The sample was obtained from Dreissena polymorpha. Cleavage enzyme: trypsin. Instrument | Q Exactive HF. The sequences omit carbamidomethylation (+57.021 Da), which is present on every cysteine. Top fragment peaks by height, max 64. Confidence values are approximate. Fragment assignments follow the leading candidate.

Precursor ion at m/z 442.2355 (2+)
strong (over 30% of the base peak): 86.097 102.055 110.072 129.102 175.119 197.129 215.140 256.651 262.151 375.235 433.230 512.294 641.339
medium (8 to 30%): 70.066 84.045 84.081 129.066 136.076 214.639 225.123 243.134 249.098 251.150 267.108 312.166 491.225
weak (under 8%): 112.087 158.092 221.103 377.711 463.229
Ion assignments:
  84.05 imm. E-H2O
  86.10 imm. L/I
  102.06 a1
  110.07 imm. H
  112.09 imm. R-NH3
  158.09 y1-NH3
  175.12 y1
  215.14 a2
  225.12 b2-H2O
  243.13 b2
  249.10 internal-EH-H2O
  251.15 internal-HL
  256.65 y4 2+
  262.15 y2
  267.11 internal-EH
  312.17 y5-H2O 2+
  375.24 y3
  377.71 y6 2+
  433.23 precursor-H2O 2+
  491.23 b4-H2O
  512.29 y4
  641.34 y5
Rank 1: ELEHLSR
ID confidence: high, 99%
Chemical formula: C37H62N12O13
Monoisotopic mass: 882.4559 Da
Mass error: +0.6 ppm
Intensity explained: 82%
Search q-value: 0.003